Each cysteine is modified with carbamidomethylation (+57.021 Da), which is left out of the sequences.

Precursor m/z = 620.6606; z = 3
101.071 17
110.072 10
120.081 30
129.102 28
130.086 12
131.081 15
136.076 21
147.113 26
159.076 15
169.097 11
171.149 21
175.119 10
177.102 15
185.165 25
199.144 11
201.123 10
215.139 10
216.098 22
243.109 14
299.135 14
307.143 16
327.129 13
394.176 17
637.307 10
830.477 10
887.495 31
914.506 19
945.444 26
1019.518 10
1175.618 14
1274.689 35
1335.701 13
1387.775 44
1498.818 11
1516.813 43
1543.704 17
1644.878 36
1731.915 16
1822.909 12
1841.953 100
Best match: QSGAELVRPGASVTLSCK
Confidence: high
Mods: only the fixed ones; Calculated monoisotopic mass: 1858.9571 Da; Error: +1.5 ppm; Share of listed intensity explained: 51%; Cleavages seen: 10 of 17; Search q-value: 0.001; Precursor neutral mass: 1858.960 Da
Assigned peaks: 1387.78 y13+ | 1516.81 y14+ | 1644.88 y16+ | 1274.69 y12+ | 129.10 y1-H2O+ | 147.11 y1+ | 216.10 b2+ | 101.07 a1+ | 394.18 y3+ | 1731.92 y17+ | 307.14 y2+ | 159.08 internal AS | 131.08 internal AS-CO | 1175.62 y11+ | 1335.70 b14-H2O+ | 327.13 b4-NH3+ | 130.09 y1-NH3+ | 1498.82 y14-H2O+ | 201.12 internal VT | 1019.52 y10+ | 215.14 internal TL

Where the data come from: Organism(s): Mus musculus. Conditions of this sample: material: testis; genotype: wild type; treatment: anti-DNALI1 immunoprecipitation; extract: anti-DNALI1 immunoprecipitate; method: Orbitrap Fusion HCD DDA. Cleaved with trypsin. Processing: isotope clusters collapsed and converted to charge 1; other peaks left as measured.